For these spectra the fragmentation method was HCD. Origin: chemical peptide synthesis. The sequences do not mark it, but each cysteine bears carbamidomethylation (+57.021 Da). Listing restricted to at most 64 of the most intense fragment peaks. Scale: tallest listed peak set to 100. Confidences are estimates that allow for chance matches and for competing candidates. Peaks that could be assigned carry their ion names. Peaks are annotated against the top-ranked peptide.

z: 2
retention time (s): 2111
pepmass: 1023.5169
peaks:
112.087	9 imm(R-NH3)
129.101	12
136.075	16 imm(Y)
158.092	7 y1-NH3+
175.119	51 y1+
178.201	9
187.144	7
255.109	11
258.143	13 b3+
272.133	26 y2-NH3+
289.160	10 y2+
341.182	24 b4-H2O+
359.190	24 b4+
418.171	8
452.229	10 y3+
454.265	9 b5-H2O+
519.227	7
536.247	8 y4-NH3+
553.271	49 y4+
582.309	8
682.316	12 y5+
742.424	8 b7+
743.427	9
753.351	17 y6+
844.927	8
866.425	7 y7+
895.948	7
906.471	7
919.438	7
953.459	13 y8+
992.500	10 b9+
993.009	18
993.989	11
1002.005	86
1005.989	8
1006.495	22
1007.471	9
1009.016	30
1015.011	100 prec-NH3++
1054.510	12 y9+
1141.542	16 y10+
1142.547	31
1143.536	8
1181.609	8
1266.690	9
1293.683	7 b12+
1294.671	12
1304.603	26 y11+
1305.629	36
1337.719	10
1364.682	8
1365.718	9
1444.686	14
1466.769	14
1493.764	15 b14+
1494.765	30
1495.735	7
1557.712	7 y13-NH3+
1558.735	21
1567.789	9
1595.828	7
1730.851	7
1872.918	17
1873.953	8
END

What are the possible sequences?
  SGLTLNRYSTSLAETYNR 99%